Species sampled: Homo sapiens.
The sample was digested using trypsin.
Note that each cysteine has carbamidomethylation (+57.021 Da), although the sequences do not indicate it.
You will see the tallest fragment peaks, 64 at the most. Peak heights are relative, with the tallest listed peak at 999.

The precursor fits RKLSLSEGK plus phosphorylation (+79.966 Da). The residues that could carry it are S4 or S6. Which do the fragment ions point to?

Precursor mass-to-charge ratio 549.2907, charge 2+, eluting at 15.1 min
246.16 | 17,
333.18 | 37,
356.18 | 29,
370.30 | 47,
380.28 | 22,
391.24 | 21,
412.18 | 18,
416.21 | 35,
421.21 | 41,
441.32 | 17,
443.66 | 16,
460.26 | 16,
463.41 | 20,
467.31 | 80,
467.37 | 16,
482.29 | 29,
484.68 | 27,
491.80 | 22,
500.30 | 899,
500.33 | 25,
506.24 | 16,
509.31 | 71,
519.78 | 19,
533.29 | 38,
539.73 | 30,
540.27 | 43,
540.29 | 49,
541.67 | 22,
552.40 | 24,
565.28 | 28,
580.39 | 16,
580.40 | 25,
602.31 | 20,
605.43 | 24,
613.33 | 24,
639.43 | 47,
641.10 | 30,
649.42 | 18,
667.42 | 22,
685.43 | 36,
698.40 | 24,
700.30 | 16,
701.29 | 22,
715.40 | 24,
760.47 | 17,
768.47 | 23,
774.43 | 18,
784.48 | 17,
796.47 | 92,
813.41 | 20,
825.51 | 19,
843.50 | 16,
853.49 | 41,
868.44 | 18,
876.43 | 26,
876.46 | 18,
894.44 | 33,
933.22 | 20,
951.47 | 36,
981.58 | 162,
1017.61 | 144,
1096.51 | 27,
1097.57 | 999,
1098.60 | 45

With the modification on S4 there is a fit to y5+ at 533.29 and b4+ at 565.28; with it on S6 there is not. It is on S4, making the peptide RKLS[Phospho]LSEGK.

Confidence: confident
Peaks accounted for: y3+ (333.18), y5+ (533.29), y6+ (700.30), b4+ (565.28), b7+ (894.44), b8+ (951.47), y6-H3PO4+ (602.31), y7-H3PO4+ (715.40), y8-H3PO4+ (843.50), b3-H2O+ (380.28), b4-H3PO4+ (467.31), b5-H3PO4+ (580.39), b6-H3PO4+ (667.42), b7-H3PO4+ (796.47), b7-H2O+ (876.43), b8-H3PO4+ (853.49), a3+ (370.30), prec-H3PO4++ (500.30), prec-H2O++ (540.29), prec+ (1097.57)